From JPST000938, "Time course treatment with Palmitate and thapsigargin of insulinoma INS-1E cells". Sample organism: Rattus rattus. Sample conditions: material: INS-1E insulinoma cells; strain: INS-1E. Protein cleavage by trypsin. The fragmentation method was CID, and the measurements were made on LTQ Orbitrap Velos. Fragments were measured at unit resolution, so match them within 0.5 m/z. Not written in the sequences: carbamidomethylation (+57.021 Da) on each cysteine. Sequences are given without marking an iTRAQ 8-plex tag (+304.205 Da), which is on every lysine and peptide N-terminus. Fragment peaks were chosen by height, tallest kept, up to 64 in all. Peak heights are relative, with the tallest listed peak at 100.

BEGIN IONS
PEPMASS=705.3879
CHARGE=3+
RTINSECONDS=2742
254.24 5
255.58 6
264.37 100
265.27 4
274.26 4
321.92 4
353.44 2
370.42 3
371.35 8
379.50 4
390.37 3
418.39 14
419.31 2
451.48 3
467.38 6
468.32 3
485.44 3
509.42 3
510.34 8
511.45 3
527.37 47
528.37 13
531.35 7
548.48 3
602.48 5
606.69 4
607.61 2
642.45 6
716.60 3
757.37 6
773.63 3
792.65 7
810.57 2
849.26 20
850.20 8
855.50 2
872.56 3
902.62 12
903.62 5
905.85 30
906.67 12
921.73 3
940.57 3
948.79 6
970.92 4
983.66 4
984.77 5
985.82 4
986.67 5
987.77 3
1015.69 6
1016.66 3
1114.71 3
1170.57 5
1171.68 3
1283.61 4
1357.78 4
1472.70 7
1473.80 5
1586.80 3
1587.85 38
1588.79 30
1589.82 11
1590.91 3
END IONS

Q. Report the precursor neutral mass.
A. 2113.142 Da, i.e. (m/z − 1.00728) × 3.

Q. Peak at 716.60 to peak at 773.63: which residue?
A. The match is glycine (G): gap 57.03, residue mass 57.02.

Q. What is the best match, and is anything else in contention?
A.
1) ILANGEIVQDDDPRVR 99%

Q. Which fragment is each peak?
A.
264.37,y4^2
274.26,y2
321.92,y5^2
390.37,a1
418.39,b1
419.31,b1 M+1
509.42,y4-H2O
510.34,y4-NH3
511.45,y4-NH3 M+1
527.37,y4
528.37,y4 M+1
531.35,b2
602.48,b3
642.45,y5
716.60,b4
757.37,y6
773.63,b5
792.65,y14^2
849.26,y15^2
855.50,y7-NH3
872.56,y7
902.62,b6
903.62,b6 M+1
1015.69,b7
1016.66,b7 M+1
1114.71,b8
1357.78,b10
1472.70,b11
1473.80,b11 M+1
1587.85,b12
1588.79,b12 M+1

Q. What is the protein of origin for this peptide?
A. Similar to RIKEN cDNA 2010107G23 (Predicted), isoform CRA_a (Fam241b, F7EPJ6, Rattus norvegicus), residues 4 to 19.

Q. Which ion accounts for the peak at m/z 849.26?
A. The ion at m/z 849.26 is y15^2, corresponding to the last 15 residues (LANGEIVQDDDPRVR), charge 2+.

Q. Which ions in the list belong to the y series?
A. y2, y4, y5, y6, y7, y14 and y15.

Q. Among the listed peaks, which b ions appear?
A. b1, b2, b3, b4, b5, b6, b7, b8, b10, b11 and b12.